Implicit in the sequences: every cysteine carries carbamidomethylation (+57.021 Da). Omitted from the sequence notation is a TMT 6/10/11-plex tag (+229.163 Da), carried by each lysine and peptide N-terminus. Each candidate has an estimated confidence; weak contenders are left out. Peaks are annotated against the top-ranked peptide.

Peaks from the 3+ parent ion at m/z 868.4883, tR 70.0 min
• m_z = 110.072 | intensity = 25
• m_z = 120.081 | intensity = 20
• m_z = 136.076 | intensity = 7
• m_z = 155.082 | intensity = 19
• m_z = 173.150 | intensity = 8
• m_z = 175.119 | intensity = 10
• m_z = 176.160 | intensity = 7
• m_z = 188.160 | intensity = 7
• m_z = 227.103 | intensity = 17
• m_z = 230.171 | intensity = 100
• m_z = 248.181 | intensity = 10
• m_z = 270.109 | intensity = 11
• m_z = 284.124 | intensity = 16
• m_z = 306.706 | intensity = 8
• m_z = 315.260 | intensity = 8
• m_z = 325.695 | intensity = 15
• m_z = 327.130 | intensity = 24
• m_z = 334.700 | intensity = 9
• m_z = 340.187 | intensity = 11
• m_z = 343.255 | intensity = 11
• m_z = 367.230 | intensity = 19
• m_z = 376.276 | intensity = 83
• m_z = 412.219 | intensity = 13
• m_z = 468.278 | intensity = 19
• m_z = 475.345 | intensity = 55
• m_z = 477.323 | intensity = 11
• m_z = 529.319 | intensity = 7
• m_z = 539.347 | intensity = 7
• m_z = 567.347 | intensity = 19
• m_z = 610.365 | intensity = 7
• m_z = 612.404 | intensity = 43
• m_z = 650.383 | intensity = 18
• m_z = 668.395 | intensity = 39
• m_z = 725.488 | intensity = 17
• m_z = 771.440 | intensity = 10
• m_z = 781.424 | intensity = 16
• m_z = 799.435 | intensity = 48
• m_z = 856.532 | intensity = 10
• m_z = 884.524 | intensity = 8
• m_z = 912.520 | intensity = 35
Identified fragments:
* 376.276 = y(1) +K
* 475.345 = y(2) +V
* 612.404 = y(3) +H
* 306.706 = y(3)++
* 725.488 = y(4) +L
* 856.532 = y(5) +M
* 367.230 = b(1) +H
* 468.278 = b(2) +T
* 567.347 = b(3) +V
* 668.395 = b(4) +T
* 334.700 = b(4)++
* 799.435 = b(5) +M
* 912.520 = b(6) +I
* 650.383 = b(4)-H2O
* 325.695 = b(4)-H2O++
* 781.424 = b(5)-H2O
* 539.347 = a(3)
* 771.440 = a(5)
* 884.524 = a(6)
* 155.082 = internal PG
* 227.103 = internal PE
* 270.109 = internal PGD
* 284.124 = internal GPE
* 327.130 = internal PGDG
* 340.187 = internal PEL
* 110.072 = imm. H
* 230.171 = tag ion
Best hit: HTVTMIPGDGIGPELMLHVK (firm, 99%)
Modified residues: only the fixed ones
Chemical formula: C111[13C]8H197N27[15N]2O31S2
Monoisotopic mass: 2602.4381 Da
Mass error: +1.9 ppm
Intensity explained: 85%
Bond coverage: 11 of 19
Protein: Isocitrate dehydrogenase [NAD] subunit gamma 1, mitochondrial (Idh3g, P70404)
Precursor neutral mass: 2602.443 Da
Order not fixed by the main ion series: P7-L15

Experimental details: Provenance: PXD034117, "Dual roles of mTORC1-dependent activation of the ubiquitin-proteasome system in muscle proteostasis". The sample derives from Mus musculus. Sample details: material: skeletal muscle. Protease used: trypsin. The spectra were recorded on Q Exactive HF.